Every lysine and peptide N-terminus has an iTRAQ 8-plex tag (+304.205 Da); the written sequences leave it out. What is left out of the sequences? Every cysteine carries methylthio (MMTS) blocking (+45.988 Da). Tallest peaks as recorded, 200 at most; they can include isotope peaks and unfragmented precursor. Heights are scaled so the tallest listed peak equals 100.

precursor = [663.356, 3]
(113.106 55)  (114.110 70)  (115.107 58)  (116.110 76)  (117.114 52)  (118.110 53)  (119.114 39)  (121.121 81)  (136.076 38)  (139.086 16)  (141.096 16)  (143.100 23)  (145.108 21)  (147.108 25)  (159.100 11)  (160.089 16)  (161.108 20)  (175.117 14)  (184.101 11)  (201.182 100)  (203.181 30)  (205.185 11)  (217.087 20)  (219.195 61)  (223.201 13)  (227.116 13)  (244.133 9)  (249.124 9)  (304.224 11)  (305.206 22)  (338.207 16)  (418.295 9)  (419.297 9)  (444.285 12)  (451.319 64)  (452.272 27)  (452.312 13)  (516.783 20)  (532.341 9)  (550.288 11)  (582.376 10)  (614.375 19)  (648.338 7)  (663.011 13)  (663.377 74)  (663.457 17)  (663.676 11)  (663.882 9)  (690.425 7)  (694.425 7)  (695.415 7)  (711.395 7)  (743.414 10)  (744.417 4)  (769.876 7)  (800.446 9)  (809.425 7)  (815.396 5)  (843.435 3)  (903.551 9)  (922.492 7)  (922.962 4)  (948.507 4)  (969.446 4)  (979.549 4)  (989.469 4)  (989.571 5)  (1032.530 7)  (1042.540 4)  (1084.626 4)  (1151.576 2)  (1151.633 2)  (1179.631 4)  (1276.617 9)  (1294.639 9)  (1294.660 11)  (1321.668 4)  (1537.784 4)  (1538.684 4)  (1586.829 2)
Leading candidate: RVDIDEFDENK (confidence 99%)
Molecular formula: C72[13C]14H138N22[15N]2O29 | Share of listed intensity explained: 40% | Cleavages seen: 5 of 10 | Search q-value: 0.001 | Protein: Actin-related protein 2/3 complex subunit 5-like protein (ARPC5L, Q9BPX5) | Location: 12-22 | Protein's organism: Homo sapiens | Measured neutral mass: 1987.046 Da
Annotated peaks: reporter ion (113.106); reporter ion (114.110); reporter ion (115.107); reporter ion (116.110); reporter ion (117.114); reporter ion (118.110); reporter ion (119.114); reporter ion (121.121); b3²⁺ (338.207); y1 (451.319); b6²⁺ (516.783); y4 (809.425); a7 (1151.633); b7 (1179.631); b8 (1294.660)

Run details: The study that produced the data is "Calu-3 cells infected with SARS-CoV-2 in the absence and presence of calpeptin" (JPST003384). Organism: Homo sapiens. Digestion protease: trypsin. Analysis was carried out on TripleTOF 5600.